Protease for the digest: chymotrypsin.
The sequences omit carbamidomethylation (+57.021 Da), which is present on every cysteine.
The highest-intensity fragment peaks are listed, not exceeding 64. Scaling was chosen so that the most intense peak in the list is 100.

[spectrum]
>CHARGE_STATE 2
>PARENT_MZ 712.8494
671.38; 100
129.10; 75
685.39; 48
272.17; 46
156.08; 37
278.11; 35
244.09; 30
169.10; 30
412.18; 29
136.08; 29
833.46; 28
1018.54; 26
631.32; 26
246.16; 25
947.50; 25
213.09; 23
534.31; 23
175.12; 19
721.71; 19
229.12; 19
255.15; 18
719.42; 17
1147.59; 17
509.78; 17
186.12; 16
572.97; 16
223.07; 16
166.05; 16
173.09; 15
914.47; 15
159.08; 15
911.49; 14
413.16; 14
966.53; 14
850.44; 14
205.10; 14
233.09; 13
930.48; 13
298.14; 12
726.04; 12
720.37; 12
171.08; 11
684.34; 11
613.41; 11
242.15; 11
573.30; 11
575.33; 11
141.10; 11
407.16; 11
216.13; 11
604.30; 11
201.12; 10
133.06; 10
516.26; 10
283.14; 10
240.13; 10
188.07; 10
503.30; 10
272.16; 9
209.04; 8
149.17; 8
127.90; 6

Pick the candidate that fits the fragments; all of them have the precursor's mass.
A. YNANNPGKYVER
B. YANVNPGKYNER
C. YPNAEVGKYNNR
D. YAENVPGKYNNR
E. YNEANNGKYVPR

E
How many b and y ions match? 4 for A, 2 for B, 3 for C, 3 for D and 12 for E.

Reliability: very high, 99%
Interpreted peaks: 175.12 is y(1), 272.17 is y(2), 534.31 is y(4), 719.42 is y(6), 833.46 is y(7), 947.50 is y(8), 1018.54 is y(9), 509.78 is y(9)^2, 1147.59 is y(10), 631.32 is y(11)^2, 278.11 is b(2), 407.16 is b(3), 255.15 is y(2)-17, 930.48 is y(8)-17, 136.08 is immonium Y